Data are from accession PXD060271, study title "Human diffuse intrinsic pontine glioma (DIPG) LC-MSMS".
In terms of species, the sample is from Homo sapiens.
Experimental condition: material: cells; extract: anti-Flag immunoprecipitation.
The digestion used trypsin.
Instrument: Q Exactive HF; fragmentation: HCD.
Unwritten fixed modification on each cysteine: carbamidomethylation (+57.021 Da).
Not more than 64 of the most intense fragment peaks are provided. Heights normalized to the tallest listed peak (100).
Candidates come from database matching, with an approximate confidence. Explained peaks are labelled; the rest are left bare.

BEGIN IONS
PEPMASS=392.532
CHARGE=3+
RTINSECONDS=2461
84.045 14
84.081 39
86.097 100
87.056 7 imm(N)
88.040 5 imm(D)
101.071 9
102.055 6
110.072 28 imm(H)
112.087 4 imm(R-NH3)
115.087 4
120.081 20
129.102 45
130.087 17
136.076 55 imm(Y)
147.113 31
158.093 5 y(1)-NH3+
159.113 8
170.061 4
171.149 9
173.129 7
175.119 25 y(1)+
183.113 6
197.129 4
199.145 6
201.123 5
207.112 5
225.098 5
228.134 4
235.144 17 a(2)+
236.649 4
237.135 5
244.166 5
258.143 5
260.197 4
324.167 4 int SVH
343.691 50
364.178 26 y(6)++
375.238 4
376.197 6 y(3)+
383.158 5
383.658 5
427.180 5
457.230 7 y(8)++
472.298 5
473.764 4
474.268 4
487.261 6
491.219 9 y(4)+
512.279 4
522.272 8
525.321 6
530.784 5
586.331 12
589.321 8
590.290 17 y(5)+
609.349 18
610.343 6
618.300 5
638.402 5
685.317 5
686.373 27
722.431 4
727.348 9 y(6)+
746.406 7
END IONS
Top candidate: YVSVHVDNSR
Confidence in the match: confident, 99%
Other contenders: none close
Formula: C50H78N16O17 | Theoretical neutral mass: 1174.5731 Da | Bond coverage: 6 of 9 | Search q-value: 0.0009 | Protein: E3 ubiquitin-protein ligase MYCBP2 (MYCBP2, O75592) | Taxon: Homo sapiens | Precursor neutral mass: 1174.574 Da | Stretches of unproven order: Y1-V2, S3-V4, N8-S9